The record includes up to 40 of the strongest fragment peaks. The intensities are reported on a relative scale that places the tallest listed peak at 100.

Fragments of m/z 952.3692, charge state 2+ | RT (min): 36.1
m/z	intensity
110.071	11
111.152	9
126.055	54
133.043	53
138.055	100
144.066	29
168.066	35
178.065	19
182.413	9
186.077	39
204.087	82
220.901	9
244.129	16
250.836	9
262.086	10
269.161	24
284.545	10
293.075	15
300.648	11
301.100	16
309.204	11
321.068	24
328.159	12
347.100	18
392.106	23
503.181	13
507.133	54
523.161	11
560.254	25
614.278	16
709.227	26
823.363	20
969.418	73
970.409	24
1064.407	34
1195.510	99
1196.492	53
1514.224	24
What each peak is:
ion	m/z
y_2+	269.161
y_5+	614.278
y_8+	969.418
y_10+	1195.510
b_4+	523.161
b_6+	709.227
internal C(+57.02)AD	347.100
internal C(+57.02)C(+57.02)A	392.106
internal C(+57.02)C(+57.02)AD	507.133
H immonium	110.071
C(cam) immonium	133.043
Peptide candidates:
1) TTC(+57.02)C(+57.02)ADPEPEESEEHL (confidence 0.90)
Molecular formula: C75H114N20O34S2
Explained intensity: 37%
Neutral mass: 1902.724 Da

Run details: Sample organism: Mus musculus. Digestion: none; peptides measured without protease treatment. The mass spectrometer was Q Exactive.